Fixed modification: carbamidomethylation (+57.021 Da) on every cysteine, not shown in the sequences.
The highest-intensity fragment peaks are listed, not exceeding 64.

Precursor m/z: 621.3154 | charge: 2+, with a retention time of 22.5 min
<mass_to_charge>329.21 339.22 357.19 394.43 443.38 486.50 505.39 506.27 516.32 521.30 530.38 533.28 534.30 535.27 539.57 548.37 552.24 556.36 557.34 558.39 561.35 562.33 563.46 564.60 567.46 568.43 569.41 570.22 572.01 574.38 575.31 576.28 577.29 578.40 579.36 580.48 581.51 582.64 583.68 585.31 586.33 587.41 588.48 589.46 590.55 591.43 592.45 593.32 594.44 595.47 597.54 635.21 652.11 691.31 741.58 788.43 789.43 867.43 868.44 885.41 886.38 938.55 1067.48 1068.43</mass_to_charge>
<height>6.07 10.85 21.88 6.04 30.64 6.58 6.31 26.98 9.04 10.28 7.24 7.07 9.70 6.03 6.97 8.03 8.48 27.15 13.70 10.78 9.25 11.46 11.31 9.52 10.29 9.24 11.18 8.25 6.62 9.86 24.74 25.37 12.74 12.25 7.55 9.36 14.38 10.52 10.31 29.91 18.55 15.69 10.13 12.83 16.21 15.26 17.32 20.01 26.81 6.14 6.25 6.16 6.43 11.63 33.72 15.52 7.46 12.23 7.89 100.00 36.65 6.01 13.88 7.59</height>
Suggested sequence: (+42.01)-ASRPPASTGAER (80%); anything else (20%)
Observed mass: 1240.616 Da
Marked peaks:
* 329.21 = a3
* 339.22 = b3-H2O
* 357.19 = b3
* 443.38 = y9 2+
* 521.30 = y10 2+
* 534.30 = b5-NH3
* 691.31 = y7
* 788.43 = y8
* 789.43 = y8 isotope
* 867.43 = b9
* 885.41 = y9
* 886.38 = y9 isotope
* 938.55 = b10
* 1067.48 = b11
* 1068.43 = b11 isotope

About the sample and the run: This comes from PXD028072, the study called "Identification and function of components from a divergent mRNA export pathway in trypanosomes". Organism(s): Trypanosoma cruzi Dm28c. Sample details: strain: Dm28c; treatment: pull-down bait TcSub2. Proteins were cut into peptides with trypsin. Spectra were acquired on LTQ Orbitrap XL ETD. Fragment m/z values are accurate only to about 0.5.